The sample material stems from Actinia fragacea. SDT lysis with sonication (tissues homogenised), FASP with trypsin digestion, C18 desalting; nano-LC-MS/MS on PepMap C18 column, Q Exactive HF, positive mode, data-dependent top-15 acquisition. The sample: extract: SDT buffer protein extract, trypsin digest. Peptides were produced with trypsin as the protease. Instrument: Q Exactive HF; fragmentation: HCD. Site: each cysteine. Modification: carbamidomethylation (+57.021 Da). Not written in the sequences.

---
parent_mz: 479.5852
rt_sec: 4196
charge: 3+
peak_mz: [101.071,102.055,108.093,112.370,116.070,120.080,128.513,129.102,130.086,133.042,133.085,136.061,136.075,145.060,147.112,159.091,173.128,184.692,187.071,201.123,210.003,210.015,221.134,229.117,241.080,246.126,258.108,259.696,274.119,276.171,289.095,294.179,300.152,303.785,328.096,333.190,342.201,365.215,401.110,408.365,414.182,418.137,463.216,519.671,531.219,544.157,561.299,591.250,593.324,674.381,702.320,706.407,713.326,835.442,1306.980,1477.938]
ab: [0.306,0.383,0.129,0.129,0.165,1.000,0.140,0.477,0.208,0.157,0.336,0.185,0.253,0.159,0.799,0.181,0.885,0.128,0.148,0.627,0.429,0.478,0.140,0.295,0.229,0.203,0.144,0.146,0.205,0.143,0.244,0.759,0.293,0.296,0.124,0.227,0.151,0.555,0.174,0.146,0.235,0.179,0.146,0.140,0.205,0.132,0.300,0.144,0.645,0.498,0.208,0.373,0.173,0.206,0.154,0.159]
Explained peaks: 101.071 = imm. Q; 102.055 = imm. E; 120.080 = imm. F; 129.102 = y1-H2O; 130.086 = y1-NH3; 133.042 = imm. C(cam); 147.112 = y1; 173.128 = a2; 201.123 = b2; 276.171 = y2-H2O; 294.179 = y2; 300.152 = internal LDA; 342.201 = internal LLD; 365.215 = y3; 418.137 = internal CQE; 463.216 = y4-NH3; 531.219 = internal LCQE; 593.324 = y5; 706.407 = y6; 713.326 = b6-H2O; 835.442 = y7
Candidate: TVLCQELLDAFK, 99%
Modified residues: only the fixed ones | Specificity: one end was not made by the enzyme